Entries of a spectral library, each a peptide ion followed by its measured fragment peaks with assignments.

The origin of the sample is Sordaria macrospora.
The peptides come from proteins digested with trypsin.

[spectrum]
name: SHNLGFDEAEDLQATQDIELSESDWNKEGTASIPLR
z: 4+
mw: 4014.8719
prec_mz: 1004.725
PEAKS
283.136|3,
312.154|2,
316.114|10 DEA internal,
320.124|2 GFD internal,
339.138|9 b3,
345.140|6 TQD internal,
357.177|4 DLQ internal,
358.160|4 EDL internal,
368.229|4 y3-NH3,
385.256|29 y3,
416.178|5 ATQD internal,
424.229|2 a4,
445.159|3 DEAE internal,
452.224|11 b4,
469.197|2,
472.219|3,
498.339|5 y4,
509.251|5 b5,
527.212|3,
529.261|2,
560.185|4,
585.371|11 y5,
628.320|3 a6,
639.301|2,
640.290|4,
656.312|15 b6,
656.413|6 y6,
743.887|2 y13++,
755.333|4 b14-H2O++,
757.457|4 y7,
764.351|5,
764.840|3,
771.339|15 b7,
775.351|2,
814.482|19 y8,
851.916|4 y15++,
872.386|3 a8,
900.383|30 b8,
927.904|2 b17-NH3++,
936.407|3 b17++,
943.521|21 y9,
951.984|17 y17++,
953.402|3 b9-H2O,
954.418|3,
971.421|31 b9,
991.418|2,
995.995|7,
996.479|2,
1016.502|4 y18++,
1071.619|7 y10,
1073.044|3 y19++,
1074.035|4,
1100.463|25 b10,
1121.555|2 y20-H2O++,
1122.047|4 y20-NH3++,
1131.543|8,
1185.649|10 y11,
1186.081|14 y21-NH3++,
1195.572|6,
1197.468|9 b11-H2O,
1215.487|90 b11,
1218.555|2,
1271.634|8 y23-H2O++,
1272.601|7,
1281.621|14,
1300.580|10 a12,
1310.574|7 b12-H2O,
1318.616|3,
1327.158|6,
1328.582|26 b12,
1335.652|3 y24-H2O++,
1336.160|12 y24-NH3++,
1344.665|8 y24++,
1371.742|24 y12,
1401.692|2,
1439.630|2,
1456.630|27 b13,
1459.701|2,
1486.766|3 y13,
1527.683|10 b14,
1528.653|5 b27-NH3++,
1573.795|27 y14,
1628.702|2 b15,
1662.783|3,
1702.834|7 y15,
1775.862|3,
1789.872|39 y16,
1901.968|4,
1902.948|4 y17,
2013.978|11 y18-H2O,
2031.994|54 y18,
2145.081|36 y19,
2260.104|59 y20,
2388.162|37 y21,
2471.204|12 y22-H2O,
2489.209|100 y22,
2524.193|5,
2560.250|90 y23,
2610.407|3,
2915.414|10
Confidence: high

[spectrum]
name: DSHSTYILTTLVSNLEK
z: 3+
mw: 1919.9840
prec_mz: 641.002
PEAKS
136.075|7 immonium Y,
139.086|1,
147.112|6 y1,
157.097|1,
167.081|3,
169.133|1,
185.091|8 TT-H2O internal,
185.164|3,
187.144|12 LT-CO internal,
197.128|3 LT-H2O internal,
202.082|4 SN internal,
203.102|2 TT internal,
215.139|8 LT internal,
225.098|2 SH internal,
228.133|2 NL internal,
243.134|2 LE internal,
250.407|1,
258.145|7 y2-H2O,
276.154|8 y2,
280.164|4,
283.137|1 VSN-H2O internal,
298.175|4,
301.150|7 VSN internal,
315.166|6 SNL internal,
322.113|3 b3-H2O,
340.125|4 b3,
373.405|1,
386.238|3,
389.183|1,
389.238|4 y3,
414.232|2 LVSN internal,
427.153|4 b4,
444.207|2 SNLE internal,
459.721|3,
485.272|3 y4-H2O,
503.280|12 y4,
510.189|13 b5-H2O,
528.203|7 b5,
529.222|2,
542.257|3,
542.760|6,
543.275|2,
551.764|1,
573.294|2,
590.313|41 y5,
602.283|2,
655.243|3,
663.269|3 a6,
673.257|33 b6-H2O,
689.382|100 y6,
691.266|43 b6,
694.393|2,
776.354|8 a7,
786.339|16 b7-H2O,
802.463|32 y7,
804.198|1,
804.351|82 b7,
903.519|36 y8,
905.404|2,
917.427|17 b8,
918.444|17,
968.530|4,
969.521|4,
1000.471|9 b9-H2O,
1004.566|26 y9,
1083.492|5,
1084.516|5,
1101.515|6 b10-H2O
Confidence: high

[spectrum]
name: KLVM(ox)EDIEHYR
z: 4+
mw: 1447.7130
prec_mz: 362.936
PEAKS
101.107|3 a1,
102.055|32 immonium E,
110.072|63 immonium H,
112.087|2 immonium R-NH3,
120.081|8,
126.434|2,
126.476|3,
129.065|3,
129.102|87,
130.050|2,
130.087|5,
136.076|27 immonium Y,
147.113|15,
148.620|3,
159.092|2,
166.087|3,
171.076|12,
175.119|41 y1,
183.113|10,
183.149|15,
185.056|3,
185.165|14,
187.108|5,
189.087|4,
196.532|13,
197.165|18,
198.652|3,
201.124|33 DI-CO internal,
212.139|3,
212.649|6,
215.139|5,
217.082|6 ED-CO internal,
221.103|6,
224.176|5 b2-H2O,
225.159|23 b2-NH3,
226.118|5,
227.065|4 ED-H2O internal,
229.117|3 DI internal,
230.150|6,
235.143|3,
238.123|20 y3++,
242.186|10 b2,
245.077|4 ED internal,
247.112|3 VM(ox) internal,
249.098|10 EH-H2O internal,
251.047|12,
254.661|13,
259.123|9,
262.150|3,
267.108|4 EH internal,
268.658|2,
276.137|5,
277.086|4 M(ox)E internal,
279.134|3,
302.644|5 y4++,
312.155|5,
313.259|5 a3,
321.156|5,
323.244|19 b3-H2O,
324.227|18 b3-NH3,
326.170|3,
338.182|100 y2,
341.254|54 b3,
342.678|2,
359.188|10 y5++,
378.203|3,
393.189|5,
399.181|3,
413.544|3,
416.230|5,
416.702|14 y6++,
424.292|19 b4-CH4SO,
435.708|6,
446.238|3,
452.214|4,
458.211|4 y3-NH3,
461.225|6,
463.206|3,
472.217|25 y7-H2O++,
475.241|75 y3,
480.227|17,
481.210|5,
493.224|9,
506.281|4,
563.297|23,
572.271|3,
586.272|32 y4-H2O,
587.257|5 y4-NH3,
604.283|87 y4,
606.257|5,
614.264|9,
627.296|17,
643.336|3,
651.334|13,
717.366|15 y5,
746.411|3,
832.388|8 y6,
943.427|11 y7-H2O,
961.442|4 y7,
971.425|7
Confidence: high

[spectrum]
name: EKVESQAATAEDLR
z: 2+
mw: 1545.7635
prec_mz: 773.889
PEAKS
119.414|2,
126.440|4,
129.102|61,
175.119|12 y1,
178.053|2,
195.112|2,
196.350|12,
201.123|2 VE-CO internal,
222.124|12,
229.118|3 VE internal,
240.134|66 b2-H2O,
256.165|5,
258.145|23 b2,
288.203|100 y2,
301.843|2,
316.147|3,
321.191|8,
339.202|18 b3-H2O,
351.166|3,
357.213|49 b3,
368.443|2,
369.178|4,
403.230|8 y3,
468.244|3 b4-H2O,
486.256|13 b4,
532.274|4 y4,
603.305|16 y5,
701.342|4 b6,
704.357|27 y6,
705.481|2,
756.371|3,
765.390|22,
776.397|21,
846.430|48 y8,
937.487|5,
974.491|29 y9,
1027.544|8,
1061.520|31 y10,
1062.523|92,
1173.555|9,
1190.566|30 y11,
1191.566|98,
1242.541|3 b12-NH3,
1260.572|24,
1289.620|15,
1290.635|87,
1423.970|3
Confidence: high

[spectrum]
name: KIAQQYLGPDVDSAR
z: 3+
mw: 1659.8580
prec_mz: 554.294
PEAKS
119.047|1,
120.081|2,
127.087|8 GP-CO internal,
129.102|11,
130.087|1,
136.076|68 immonium Y,
141.102|1,
147.113|2,
155.081|5 GP internal,
159.092|2,
175.119|10 y1,
185.092|4 PD-CO internal,
186.124|1,
187.108|1,
195.113|1,
197.128|2,
197.650|1,
200.104|4 AQ internal,
212.140|2 b4-H2O++,
213.087|11 PD internal,
232.076|1,
242.186|1 b2,
246.155|3 y2,
247.108|2,
247.144|1,
249.161|3,
257.126|2 QQ internal,
264.134|1 QY-CO internal,
270.108|15 GPD internal,
278.114|5,
283.143|4,
285.174|2 b5++,
292.129|4 QY internal,
311.138|3,
312.152|2,
313.223|2 b3,
315.178|3 y3-H2O,
325.223|1,
328.162|6 AQQ internal,
331.143|3,
333.188|32 y3,
341.182|5,
344.195|2,
369.178|2 GPDV internal,
377.259|1,
403.162|2,
405.215|2 QYL internal,
408.698|2 y8++,
420.188|3 QQY internal,
424.256|3 b4-NH3,
427.183|2 PDVD internal,
431.185|1 y4-NH3,
441.281|5 b4,
448.215|32 y4,
458.309|6,
463.227|1,
491.223|8 AQQY internal,
547.284|47 y5,
551.328|1 b5-H2O,
552.316|10 b5-NH3,
569.340|35 b5,
594.334|5,
604.313|5,
617.325|4,
621.365|1,
644.288|2,
661.330|2,
662.310|49 y6,
665.375|2,
666.298|1,
698.328|1,
704.409|14 a6,
714.387|4 b6-H2O,
715.373|10 b6-NH3,
716.400|1,
730.414|2,
732.405|42 b6,
742.335|1 y7-NH3,
744.319|2,
745.275|1,
746.286|3,
759.363|70 y7,
778.449|2,
789.413|1,
797.386|2,
798.371|5 y8-H2O,
799.362|2 y8-NH3,
816.384|100 y8,
817.370|11,
828.467|2 b7-NH3,
830.482|3,
845.487|9 b7,
874.511|2 a8,
877.533|1,
881.441|1,
902.505|10 b8,
921.465|2,
929.469|19 y9,
944.487|2,
1092.509|2
Confidence: high

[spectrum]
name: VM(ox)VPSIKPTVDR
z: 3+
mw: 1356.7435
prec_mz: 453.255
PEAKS
98.060|2,
102.055|2,
110.071|3,
120.081|14,
126.463|1,
127.087|1,
129.102|55,
130.086|2,
136.076|3,
143.117|4,
147.112|7,
155.118|7,
157.097|2 PS-CO internal,
159.091|6,
166.086|56,
169.133|4 VP-CO internal,
171.113|1 PT-CO internal,
173.128|4 SI-CO internal,
175.119|17 y1,
183.113|9 b2-CH4SO,
185.092|11 PS internal,
187.143|2,
190.053|5,
197.128|2 VP internal,
199.107|1 PT internal,
199.180|3,
201.124|1 SI internal,
219.116|15 a2,
226.117|1,
226.155|4 KP internal,
230.084|13,
242.185|5 IK internal,
244.165|17,
247.110|43 b2,
259.122|1,
266.150|2 VPS-H2O internal,
268.108|10,
278.149|2,
280.165|12 PSI-H2O internal,
282.180|2 b3-CH4SO,
284.159|3 VPS internal,
294.160|16 y5++,
296.101|1,
298.176|8 PSI internal,
301.837|2,
306.144|5,
313.129|2,
345.223|1,
346.179|9 b3,
355.162|1,
358.205|6 y6++,
359.203|3,
369.248|2,
377.181|6,
379.233|3 b4-CH4SO,
389.213|2 y3,
397.242|2 VPSI internal,
423.248|2,
426.269|7 PSIK internal,
431.922|1 parent-CH4SO+++,
444.251|4,
458.264|4 y8++,
463.258|2,
490.262|9 y4,
497.786|4 y9-H2O++,
500.243|1,
506.792|57 y9++,
526.269|2,
529.309|28,
536.787|1,
539.354|4,
544.275|1,
545.275|8,
551.352|3,
556.326|11 y10++,
561.324|1,
569.300|3 y5-H2O,
570.292|2 y5-NH3,
579.344|1 b6-CH4SO,
587.314|100 y5,
597.842|2 y11-CH4SO++,
614.385|1,
629.842|7 y11++,
644.346|8,
679.338|1,
699.405|1,
701.425|4,
715.407|21 y6,
758.448|4,
815.426|1,
828.492|8 y7,
838.470|2,
887.098|1,
904.516|1,
915.525|16 y8,
995.560|1,
1012.581|23 y9,
1194.374|1,
1234.025|1,
1278.225|1
Confidence: high